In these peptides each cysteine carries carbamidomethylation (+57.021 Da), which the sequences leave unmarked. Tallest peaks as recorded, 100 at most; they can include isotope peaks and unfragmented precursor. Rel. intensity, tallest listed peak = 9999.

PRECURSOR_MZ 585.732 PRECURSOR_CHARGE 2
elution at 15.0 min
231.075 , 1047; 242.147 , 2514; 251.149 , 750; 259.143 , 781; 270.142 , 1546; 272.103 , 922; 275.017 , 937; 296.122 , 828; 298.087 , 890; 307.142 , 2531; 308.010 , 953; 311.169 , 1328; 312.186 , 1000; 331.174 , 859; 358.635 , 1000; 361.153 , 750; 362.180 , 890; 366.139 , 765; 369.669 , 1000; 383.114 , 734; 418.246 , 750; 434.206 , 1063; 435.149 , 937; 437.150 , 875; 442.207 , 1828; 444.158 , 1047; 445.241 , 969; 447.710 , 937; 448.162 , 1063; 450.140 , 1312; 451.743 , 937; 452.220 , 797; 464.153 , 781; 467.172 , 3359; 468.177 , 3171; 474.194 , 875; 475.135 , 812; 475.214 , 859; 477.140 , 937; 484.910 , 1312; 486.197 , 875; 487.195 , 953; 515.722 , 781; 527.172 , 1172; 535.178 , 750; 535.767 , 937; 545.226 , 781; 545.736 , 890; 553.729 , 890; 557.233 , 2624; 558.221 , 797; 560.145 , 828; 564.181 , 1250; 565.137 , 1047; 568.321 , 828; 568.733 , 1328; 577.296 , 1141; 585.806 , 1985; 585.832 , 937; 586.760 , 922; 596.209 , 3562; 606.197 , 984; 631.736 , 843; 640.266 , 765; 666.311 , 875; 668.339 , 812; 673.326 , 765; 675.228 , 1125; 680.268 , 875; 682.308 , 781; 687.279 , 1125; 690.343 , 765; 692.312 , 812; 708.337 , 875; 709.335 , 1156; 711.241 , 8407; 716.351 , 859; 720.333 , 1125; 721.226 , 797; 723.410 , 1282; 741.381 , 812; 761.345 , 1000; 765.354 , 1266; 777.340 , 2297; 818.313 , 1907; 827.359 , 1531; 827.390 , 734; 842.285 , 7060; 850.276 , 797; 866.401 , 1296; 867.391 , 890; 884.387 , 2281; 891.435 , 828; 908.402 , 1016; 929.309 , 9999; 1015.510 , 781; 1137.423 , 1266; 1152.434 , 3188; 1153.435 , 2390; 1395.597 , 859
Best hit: QISMDECCK 99%
Modified residues: only the fixed ones
Molecular formula: C44H75N13O18S3
Theoretical neutral mass: 1169.4515 Da
Explained intensity: 33%
Backbone bonds with an ion: 6 of 8
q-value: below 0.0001
Stretches of unproven order: Q1-I2, C8-K9
Explained peaks: 242.147 b2 | 307.142 y2 | 311.169 b3-H2O | 442.207 b4-H2O | 450.140 y3-NH3 | 467.172 y3 | 557.233 b5-H2O | 558.221 b5-NH3 | 565.137 DECC internal | 596.209 y4 | 711.241 y5 | 842.285 y6 | 929.309 y7

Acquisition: The protease used was trypsin. Measured on timsTOF Pro.